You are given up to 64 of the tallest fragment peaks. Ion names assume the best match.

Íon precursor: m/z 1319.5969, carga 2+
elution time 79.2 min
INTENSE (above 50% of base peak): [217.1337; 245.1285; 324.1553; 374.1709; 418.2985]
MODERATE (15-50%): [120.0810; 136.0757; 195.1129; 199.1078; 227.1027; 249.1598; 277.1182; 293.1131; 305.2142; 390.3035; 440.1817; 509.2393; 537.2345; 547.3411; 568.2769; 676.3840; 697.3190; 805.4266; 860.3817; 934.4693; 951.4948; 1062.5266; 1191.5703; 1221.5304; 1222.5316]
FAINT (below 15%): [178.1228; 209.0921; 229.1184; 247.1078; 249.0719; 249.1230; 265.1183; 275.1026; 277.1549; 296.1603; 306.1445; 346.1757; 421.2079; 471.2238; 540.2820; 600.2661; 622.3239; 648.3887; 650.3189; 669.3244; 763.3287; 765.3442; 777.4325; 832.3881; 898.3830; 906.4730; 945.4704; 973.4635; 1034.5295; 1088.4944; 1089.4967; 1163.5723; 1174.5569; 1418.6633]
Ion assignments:
| m/z | ion |
|---|---|
| 249.0719 | y2 +DD |
| 898.3830 | y7 |
| 1221.5304 | y10 +PPE |
| 418.2985 | b1 +(tmtpro)-I |
| 547.3411 | b2 +E |
| 676.3840 | b3 +E |
| 805.4266 | b4 +E |
| 934.4693 | b5 +E |
| 1062.5266 | b6 +Q |
| 1191.5703 | b7 +E |
| 390.3035 | a1 |
| 648.3887 | a3 |
| 777.4325 | a4 |
| 906.4730 | a5 |
| 1034.5295 | a6 |
| 1163.5723 | a7 |
| 306.1445 | internal-PEP-H2O |
| 324.1553 | internal-PEP |
| 374.1709 | internal-EPF |
| 421.2079 | internal-PEPP |
| 440.1817 | internal-FEY |
| 471.2238 | internal-PEPF |
| 537.2345 | internal-PFEY |
| 568.2769 | internal-PPEPF |
| 600.2661 | internal-PEPFE |
| 650.3189 | internal-PFEYI |
| 697.3190 | internal-PPEPFE |
| 763.3287 | internal-PEPFEY |
| 765.3442 | internal-PFEYID |
| 120.0810 | imm. F |
| 136.0757 | imm. Y |
| 305.2142 | intact tag |
| 1222.5316 | y10 isotope |
Interpretation: (tmtpro)-IEEEEQEPEPPEPFEYIDD
Conf.: 99%
Could also be: n/a
Formula: C111[13C]7H169N21[15N]2O45; Monoisotopic mass: 2637.1818 Da; Error: -1.0 ppm; Bonds covered: 10 of 18; Stretches of unproven order: P8-E9, P10-E12, P13-I17

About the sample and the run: The sample originates from Rattus norvegicus. Experimental condition: material: whole brain. For digestion, trypsin was used. Instrument: Orbitrap Fusion (fragmentation by HCD).